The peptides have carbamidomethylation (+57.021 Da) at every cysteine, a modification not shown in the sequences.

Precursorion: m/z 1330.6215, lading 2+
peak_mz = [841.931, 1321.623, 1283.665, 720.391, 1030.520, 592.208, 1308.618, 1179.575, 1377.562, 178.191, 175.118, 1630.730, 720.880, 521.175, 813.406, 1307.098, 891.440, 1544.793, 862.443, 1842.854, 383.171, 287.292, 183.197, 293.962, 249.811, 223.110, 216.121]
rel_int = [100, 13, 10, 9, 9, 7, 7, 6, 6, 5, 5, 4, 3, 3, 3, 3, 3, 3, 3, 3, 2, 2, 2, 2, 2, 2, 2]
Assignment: [Acetyl]-MESMAVATDGGERPGVPAGSGLSASQR
Estimated probability: 0.90
Could also be: none found
PTMs: acetylation on the N-terminus | Monoisotopic mass: 2659.2330 Da | Share of listed intensity explained: 81% | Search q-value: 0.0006 | Protein: Guided entry of tail-anchored proteins factor CAMLG (CAMLG, P49069) | Protein positions: 1-27 | Organism: Homo sapiens
Matched peaks: 175.118 -> y1+; 862.443 -> y9+; 1030.520 -> y11+; 1283.665 -> y14+; 720.391 -> y15++; 813.406 -> y17++; 841.931 -> y18++; 1179.575 -> y25++; 521.175 -> b4+; 592.208 -> b5+; 1377.562 -> b13+; 1630.730 -> b16+; 1321.623 -> parent-H2O++

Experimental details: Source organism: Homo sapiens. Conditions of this sample: material: retinal pigment epithelium, organelle-enriched fraction; clinical group: early AMD (Minnesota Grading System stage 2). The digestion used trypsin. The measurements were made on Orbitrap Fusion Lumos.